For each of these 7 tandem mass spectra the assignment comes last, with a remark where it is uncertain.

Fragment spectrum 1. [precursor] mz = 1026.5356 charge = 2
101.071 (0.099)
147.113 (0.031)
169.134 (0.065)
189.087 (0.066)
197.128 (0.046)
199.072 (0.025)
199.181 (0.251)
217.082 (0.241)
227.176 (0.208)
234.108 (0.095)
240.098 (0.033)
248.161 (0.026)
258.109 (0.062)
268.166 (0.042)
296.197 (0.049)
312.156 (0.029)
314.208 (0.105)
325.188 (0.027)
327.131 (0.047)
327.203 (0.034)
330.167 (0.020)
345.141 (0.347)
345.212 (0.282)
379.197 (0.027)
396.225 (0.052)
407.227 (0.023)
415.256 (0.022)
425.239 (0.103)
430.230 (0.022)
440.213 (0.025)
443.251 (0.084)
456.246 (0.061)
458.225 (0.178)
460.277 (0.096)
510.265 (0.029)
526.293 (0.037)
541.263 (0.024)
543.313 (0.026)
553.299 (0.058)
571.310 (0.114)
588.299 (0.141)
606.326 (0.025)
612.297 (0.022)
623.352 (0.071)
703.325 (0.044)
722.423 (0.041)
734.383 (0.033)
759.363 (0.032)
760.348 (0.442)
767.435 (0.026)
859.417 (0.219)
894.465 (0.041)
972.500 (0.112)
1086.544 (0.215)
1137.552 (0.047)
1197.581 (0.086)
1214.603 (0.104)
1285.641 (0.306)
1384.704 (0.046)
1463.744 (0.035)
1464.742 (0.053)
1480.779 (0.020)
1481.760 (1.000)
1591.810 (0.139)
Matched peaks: y(1) +K = 147.113, y(2) +T = 248.161, y(3) +P = 345.212, y(5) +N(deam)Q = 588.299, y(6) +D = 703.325, y(7) +G = 760.348, y(8) +V = 859.417, y(9) +L = 972.500, y(10) +N = 1086.544, y(11) +Q = 1214.603, y(12) +A = 1285.641, y(13) +V = 1384.704, y(14) +P = 1481.760, b(2) +LI = 227.176, b(3) +S = 314.208, b(4) +E = 443.251, b(5) +Q = 571.310, b(7) +PV = 767.435, y(3)-18 = 327.203, y(4)-17 = 456.246, y(11)-17 = 1197.581, y(14)-18 = 1463.744, y(15)-18 = 1591.810, b(3)-18 = 296.197, b(4)-18 = 425.239, b(5)-18 = 553.299, a(2) = 199.181, a(4) = 415.256, a(5) = 543.313, int(PV-28) = 169.134, int(SE-28) = 189.087, int(PV) = 197.128, int(SE-18) = 199.072, int(SE) = 217.082, int(EQ-18) = 240.098, int(EQ) = 258.109, int(PVA) = 268.166, int(ISE-18) = 312.156, int(QPV) = 325.188, int(SEQ-18) = 327.131, int(ISE) = 330.167, int(SEQ) = 345.141, int(QPVA) = 396.225, int(ISEQ) = 458.225, int(PVAQN) = 510.265, int(PVAQNL) = 623.352, imm. Q = 101.071, y(14)-18+i = 1464.742
Call: LISEQPVAQNLVGDN(deam)QPTK (medium, 65%); else LISEQPVAQNLVGDNQ(deam)PTK (very low, 30%)

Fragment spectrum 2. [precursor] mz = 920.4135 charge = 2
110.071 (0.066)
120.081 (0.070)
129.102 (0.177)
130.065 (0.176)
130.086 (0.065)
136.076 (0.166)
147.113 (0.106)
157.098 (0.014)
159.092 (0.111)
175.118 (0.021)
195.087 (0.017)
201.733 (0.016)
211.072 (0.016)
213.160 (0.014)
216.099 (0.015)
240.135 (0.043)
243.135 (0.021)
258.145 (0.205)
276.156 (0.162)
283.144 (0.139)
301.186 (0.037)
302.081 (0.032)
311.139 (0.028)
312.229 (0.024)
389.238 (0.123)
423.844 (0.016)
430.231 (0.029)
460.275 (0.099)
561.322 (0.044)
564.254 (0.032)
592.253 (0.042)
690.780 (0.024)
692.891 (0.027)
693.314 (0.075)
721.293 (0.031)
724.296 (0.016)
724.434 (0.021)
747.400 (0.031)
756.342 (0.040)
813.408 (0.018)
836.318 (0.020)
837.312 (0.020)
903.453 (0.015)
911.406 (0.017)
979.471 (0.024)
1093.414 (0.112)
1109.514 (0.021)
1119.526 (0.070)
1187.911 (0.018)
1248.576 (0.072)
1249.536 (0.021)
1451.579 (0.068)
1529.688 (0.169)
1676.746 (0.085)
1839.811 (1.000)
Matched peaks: y(1) +K = 147.113, y(2) +E = 276.156, y(3) +I = 389.238, y(4) +A = 460.275, y(5) +T = 561.322, y(6) +W = 747.400, y(9) +N(deam)EQ = 1119.526, y(10) +E = 1248.576, y(11)(2+) +H = 693.314, y(13) +SG = 1529.688, y(14) +F = 1676.746, b(2) +YF = 311.139, b(5) +SGH = 592.253, b(6) +E = 721.293, b(7) +N(deam) = 836.318, b(9) +EQ = 1093.414, b(11)(2+) +WT = 690.780, b(12) +A = 1451.579, y(1)-18 = 129.102, y(1)-17 = 130.086, y(2)-18 = 258.145, y(13)-18(2+) = 756.342, a(2) = 283.144, a(5) = 564.254, precursor-18(2+) = 911.406, precursor = 1839.811, int(GH) = 195.087, int(IE) = 243.135, imm. H = 110.071, imm. F = 120.081, imm. Y = 136.076, imm. W = 159.092
Call: YFSGHEN(deam)EQWTAIEK (fairly high, 95%)

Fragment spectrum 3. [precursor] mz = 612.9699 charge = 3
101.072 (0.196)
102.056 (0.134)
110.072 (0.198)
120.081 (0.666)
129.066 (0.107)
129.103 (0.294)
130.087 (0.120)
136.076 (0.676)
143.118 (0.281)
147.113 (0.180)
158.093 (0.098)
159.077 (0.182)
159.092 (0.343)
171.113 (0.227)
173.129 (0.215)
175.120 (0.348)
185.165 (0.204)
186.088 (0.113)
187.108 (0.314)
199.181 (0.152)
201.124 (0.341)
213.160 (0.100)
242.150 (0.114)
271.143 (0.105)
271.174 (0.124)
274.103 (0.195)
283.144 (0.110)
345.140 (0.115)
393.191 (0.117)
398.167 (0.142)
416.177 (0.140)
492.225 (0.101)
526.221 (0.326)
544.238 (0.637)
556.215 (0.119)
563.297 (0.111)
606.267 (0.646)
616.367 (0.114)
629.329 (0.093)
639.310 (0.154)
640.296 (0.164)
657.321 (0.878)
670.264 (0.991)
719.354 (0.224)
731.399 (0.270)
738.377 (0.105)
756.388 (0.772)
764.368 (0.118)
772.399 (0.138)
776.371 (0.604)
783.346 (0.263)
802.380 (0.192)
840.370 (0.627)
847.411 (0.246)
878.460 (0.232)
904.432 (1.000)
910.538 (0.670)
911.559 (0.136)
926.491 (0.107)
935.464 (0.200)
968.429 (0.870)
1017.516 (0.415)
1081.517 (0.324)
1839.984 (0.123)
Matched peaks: y(1) +R = 175.120, y(3) +AM(ox) = 393.191, y(5) +NM(diox) = 670.264, y(6) +I = 783.346, y(7) +G = 840.370, y(9) +GA = 968.429, y(10) +I = 1081.517, b(2) +TG = 159.077, b(3) +D = 274.103, b(4) +A = 345.140, b(5) +A = 416.177, b(6) +Q = 544.238, b(7) +I = 657.321, b(8) +V = 756.388, b(10) +IG = 926.491, y(1)-17 = 158.093, y(4)-64 = 492.225, y(5)-64 = 606.267, y(6)-64 = 719.354, y(7)-64 = 776.371, y(8)-64 = 847.411, y(9)-64 = 904.432, y(10)-64 = 1017.516, b(5)-18 = 398.167, b(6)-18 = 526.221, b(7)-18 = 639.310, b(7)-17 = 640.296, b(8)-18 = 738.377, a(7) = 629.329, int(GA) = 129.066, int(IG-28) = 143.118, int(IG) = 171.113, int(IV-28) = 185.165, int(GAG) = 186.088, int(IV) = 213.160, int(QI) = 242.150, imm. Q = 101.072
Call: TGDAAQIVIGAGINM(diox)AM(ox)R (fairly high, 90%)

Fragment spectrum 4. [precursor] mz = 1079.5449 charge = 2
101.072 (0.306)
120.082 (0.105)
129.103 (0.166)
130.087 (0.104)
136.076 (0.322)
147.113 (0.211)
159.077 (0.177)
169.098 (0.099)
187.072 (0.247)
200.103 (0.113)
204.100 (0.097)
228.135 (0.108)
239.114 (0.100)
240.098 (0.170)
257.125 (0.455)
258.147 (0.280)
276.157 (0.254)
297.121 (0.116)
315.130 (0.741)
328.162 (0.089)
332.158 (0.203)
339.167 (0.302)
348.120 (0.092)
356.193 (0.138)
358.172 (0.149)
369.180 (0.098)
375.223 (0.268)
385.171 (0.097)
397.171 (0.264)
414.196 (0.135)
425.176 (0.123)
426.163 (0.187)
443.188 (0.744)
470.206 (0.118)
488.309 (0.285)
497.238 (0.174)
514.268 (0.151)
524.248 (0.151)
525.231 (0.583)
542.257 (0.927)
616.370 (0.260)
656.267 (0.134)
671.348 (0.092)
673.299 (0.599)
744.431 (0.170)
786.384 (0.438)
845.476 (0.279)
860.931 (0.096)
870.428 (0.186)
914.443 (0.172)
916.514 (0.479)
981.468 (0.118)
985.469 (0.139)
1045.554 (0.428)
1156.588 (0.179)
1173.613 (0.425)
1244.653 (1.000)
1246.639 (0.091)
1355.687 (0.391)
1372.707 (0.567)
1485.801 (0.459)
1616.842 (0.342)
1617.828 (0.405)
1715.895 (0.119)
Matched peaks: y(1) +K = 147.113, y(2) +E = 276.157, y(3) +V = 375.223, y(4) +L = 488.309, y(5) +Q = 616.370, y(6) +Q = 744.431, y(7) +T = 845.476, y(8) +A = 916.514, y(9) +E = 1045.554, y(10) +Q = 1173.613, y(11) +A = 1244.653, y(12) +Q = 1372.707, y(13) +L = 1485.801, y(14) +M = 1616.842, y(15) +V = 1715.895, b(2) +N(deam)A = 187.072, b(3) +Q = 315.130, b(4) +Q = 443.188, b(5) +V = 542.257, b(6) +M = 673.299, b(7) +L = 786.384, b(8) +Q = 914.443, b(9) +A = 985.469, y(1)-18 = 129.103, y(1)-17 = 130.087, y(2)-18 = 258.147, y(10)-17 = 1156.588, y(12)-17 = 1355.687, b(3)-18 = 297.121, b(4)-18 = 425.176, b(4)-17 = 426.163, b(5)-18 = 524.248, b(5)-17 = 525.231, b(6)-17 = 656.267, a(2) = 159.077, int(AQ) = 200.103, int(QV) = 228.135, int(QQ) = 257.125, int(AQQ) = 328.162, int(QQV) = 356.193, int(TQQ) = 358.172, imm. Q = 101.072
Call: N(deam)AQQVMLQAQEATQQLVEK (fairly high, 95%)

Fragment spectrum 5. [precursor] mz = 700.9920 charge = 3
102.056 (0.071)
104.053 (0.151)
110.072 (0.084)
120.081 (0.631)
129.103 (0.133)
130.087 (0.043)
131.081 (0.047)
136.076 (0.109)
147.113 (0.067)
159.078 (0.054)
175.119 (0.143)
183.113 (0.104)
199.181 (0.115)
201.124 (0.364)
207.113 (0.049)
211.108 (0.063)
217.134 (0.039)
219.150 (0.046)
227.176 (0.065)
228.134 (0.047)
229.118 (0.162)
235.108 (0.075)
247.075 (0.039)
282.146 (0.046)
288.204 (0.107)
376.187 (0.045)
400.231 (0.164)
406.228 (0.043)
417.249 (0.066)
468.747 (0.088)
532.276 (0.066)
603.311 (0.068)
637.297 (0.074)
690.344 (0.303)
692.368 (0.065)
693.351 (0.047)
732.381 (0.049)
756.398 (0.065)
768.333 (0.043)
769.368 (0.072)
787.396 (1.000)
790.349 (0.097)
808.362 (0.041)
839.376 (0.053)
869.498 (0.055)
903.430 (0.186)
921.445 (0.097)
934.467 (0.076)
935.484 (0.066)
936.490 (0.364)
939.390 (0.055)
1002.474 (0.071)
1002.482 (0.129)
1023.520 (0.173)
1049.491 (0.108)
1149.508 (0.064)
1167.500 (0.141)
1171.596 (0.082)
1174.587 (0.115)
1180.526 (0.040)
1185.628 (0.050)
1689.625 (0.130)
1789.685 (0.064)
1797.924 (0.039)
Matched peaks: y(1) +R = 175.119, y(2) +I = 288.204, y(3) +E = 417.249, y(4) +D = 532.276, y(5) +A = 603.311, y(6) +S = 690.344, y(7) +P = 787.396, y(8) +F = 934.467, y(9) +D = 1049.491, y(10) +M = 1180.526, b(2) +EV = 229.118, b(8) = 808.362, b(9) +I = 921.445, b(2)-18 = 211.108, b(3)-18 = 282.146, b(8)-18 = 790.349, b(9)-18 = 903.430, b(11)-18 = 1149.508, a(1) = 102.056, a(2) = 201.124, int(SA-28) = 131.081, int(SA) = 159.078, int(NI) = 228.134, int(MD) = 247.075, imm. M = 104.053, imm. H = 110.072, imm. F = 120.081
Call: EVAAGHT(fo)NIMDFPSADEIR (fairly high, 85%)

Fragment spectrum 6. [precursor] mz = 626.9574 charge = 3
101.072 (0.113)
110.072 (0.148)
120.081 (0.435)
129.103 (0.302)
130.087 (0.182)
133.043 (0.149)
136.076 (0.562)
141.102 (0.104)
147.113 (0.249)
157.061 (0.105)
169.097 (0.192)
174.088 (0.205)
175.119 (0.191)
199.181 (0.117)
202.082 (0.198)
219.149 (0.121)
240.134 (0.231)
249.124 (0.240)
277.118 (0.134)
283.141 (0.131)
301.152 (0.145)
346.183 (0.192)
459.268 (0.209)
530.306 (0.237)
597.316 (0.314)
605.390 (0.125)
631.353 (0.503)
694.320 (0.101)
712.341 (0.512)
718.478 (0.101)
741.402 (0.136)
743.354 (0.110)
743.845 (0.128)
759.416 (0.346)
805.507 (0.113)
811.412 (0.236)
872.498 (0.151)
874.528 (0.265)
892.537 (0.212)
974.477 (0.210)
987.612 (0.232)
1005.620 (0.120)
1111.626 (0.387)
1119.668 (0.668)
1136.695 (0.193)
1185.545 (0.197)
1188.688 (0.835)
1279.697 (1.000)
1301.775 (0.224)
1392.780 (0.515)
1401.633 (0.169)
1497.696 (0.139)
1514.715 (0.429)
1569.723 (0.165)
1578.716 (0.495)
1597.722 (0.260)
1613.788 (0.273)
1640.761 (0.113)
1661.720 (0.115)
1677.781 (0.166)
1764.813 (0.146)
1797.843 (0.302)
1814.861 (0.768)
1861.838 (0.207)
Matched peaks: y(1) +K = 147.113, y(7) = 694.320, y(14) = 1578.716, y(15) +V = 1677.781, y(16) +S = 1764.813, b(2) +NS = 202.082, b(3) +V = 301.152, b(10) = 1185.545, b(15) = 1661.720, y(1)-18 = 129.103, y(1)-17 = 130.087, y(13)-64 = 1401.633, y(14)-64 = 1514.715, y(15)-64 = 1613.788, b(3)-18 = 283.141, b(15)-64 = 1597.722, a(2) = 174.088, imm. Q = 101.072, imm. Y = 136.076
Call: NSVLTYLLQDSM(ox)GGQAK plus a calcium ion in place of two protons (+37.947 Da), site not determined (low, 40%)

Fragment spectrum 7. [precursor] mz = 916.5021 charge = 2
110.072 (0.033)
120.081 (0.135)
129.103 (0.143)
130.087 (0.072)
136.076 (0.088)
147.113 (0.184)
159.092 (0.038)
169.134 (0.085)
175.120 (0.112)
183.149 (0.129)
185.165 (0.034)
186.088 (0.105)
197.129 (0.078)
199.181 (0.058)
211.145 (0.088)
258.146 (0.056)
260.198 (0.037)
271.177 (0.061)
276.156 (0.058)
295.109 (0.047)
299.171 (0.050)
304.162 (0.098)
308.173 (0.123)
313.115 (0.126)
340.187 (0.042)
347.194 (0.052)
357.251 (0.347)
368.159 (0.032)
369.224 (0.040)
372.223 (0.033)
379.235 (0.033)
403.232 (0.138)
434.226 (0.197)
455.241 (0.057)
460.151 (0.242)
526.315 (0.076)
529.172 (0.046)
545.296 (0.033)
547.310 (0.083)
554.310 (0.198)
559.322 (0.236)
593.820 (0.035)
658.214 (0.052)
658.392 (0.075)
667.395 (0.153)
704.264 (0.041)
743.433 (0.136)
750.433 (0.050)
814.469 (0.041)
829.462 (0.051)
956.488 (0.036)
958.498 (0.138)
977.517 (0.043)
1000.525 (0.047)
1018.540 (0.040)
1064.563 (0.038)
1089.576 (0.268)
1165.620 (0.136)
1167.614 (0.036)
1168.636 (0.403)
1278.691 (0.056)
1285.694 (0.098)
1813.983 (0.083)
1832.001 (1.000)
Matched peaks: y(1) +K = 147.113, y(2) +E = 276.156, y(3) +A = 347.194, y(4) +S = 434.226, y(5) +I = 547.310, y(7) +PV = 743.433, y(8) +A = 814.469, y(10) +SY = 1064.563, y(11) +T = 1165.620, y(12) +L = 1278.691, b(2) +IH(cam) = 308.173, b(3) +F = 455.241, b(4) +V = 554.310, b(5) +L = 667.395, b(8) +TSY = 1018.540, b(9) +A = 1089.576, b(9)(2+) = 545.296, b(10)(2+) +P = 593.820, b(11) +V = 1285.694, y(1)-18 = 129.103, y(1)-17 = 130.087, y(2)-18 = 258.146, b(6)-18 = 750.433, b(8)-18 = 1000.525, a(4) = 526.315, precursor = 1832.001, int(PV-28) = 169.134, int(PV) = 197.129, imm. H = 110.072, imm. F = 120.081, imm. Y = 136.076
Call: IH(cam)FVLTSYAPVISAEK (low, 60%); else (cam)-IHFVLTSYAPVISAEK (very low, 15%)

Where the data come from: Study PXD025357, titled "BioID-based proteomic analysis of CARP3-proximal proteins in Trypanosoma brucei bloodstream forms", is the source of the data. Species sampled: Trypanosoma brucei. Enzyme used for proteolysis: trypsin. Measured on Q Exactive. Fragment m/z values are singly charged equivalents where a charge could be assigned, and as recorded otherwise.